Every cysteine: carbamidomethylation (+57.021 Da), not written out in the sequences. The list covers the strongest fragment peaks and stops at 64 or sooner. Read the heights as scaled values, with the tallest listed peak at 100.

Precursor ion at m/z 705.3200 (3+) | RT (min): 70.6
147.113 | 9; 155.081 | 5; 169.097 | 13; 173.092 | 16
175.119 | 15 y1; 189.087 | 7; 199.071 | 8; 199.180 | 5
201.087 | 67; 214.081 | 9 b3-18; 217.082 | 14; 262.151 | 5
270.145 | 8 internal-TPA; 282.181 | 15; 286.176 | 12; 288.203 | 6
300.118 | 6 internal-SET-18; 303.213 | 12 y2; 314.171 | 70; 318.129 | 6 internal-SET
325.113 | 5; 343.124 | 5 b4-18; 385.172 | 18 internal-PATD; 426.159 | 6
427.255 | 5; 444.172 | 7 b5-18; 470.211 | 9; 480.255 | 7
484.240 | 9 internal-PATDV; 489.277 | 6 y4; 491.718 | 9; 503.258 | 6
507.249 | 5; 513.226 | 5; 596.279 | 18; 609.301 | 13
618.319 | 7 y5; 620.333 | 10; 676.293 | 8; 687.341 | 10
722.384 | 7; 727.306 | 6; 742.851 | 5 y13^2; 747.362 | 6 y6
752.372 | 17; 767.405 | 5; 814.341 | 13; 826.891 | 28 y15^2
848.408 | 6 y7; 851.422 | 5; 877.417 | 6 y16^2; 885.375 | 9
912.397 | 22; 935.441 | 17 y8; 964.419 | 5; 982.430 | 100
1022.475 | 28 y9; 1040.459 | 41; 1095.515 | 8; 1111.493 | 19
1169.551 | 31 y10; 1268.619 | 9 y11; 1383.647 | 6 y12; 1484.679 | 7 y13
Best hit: GSSETPATDVFSSTEEGEKR (99%)
Chemical formula: C86H136N24O38
Matched intensity: 29%
Bonds covered: 14 of 19
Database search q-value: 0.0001
Observed mass: 2112.938 Da
Residues the ladder does not order: G1-E4, P6-A7, G17-E18

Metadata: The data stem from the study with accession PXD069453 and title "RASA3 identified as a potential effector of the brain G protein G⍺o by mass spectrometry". organism=Mus musculus. Sample details: material: whole brain lysate immunoprecipitate; treatment: control IgG IP; extract: gel plug in-gel tryptic digest. Cleaved with trypsin. Instrument | Q Exactive Plus.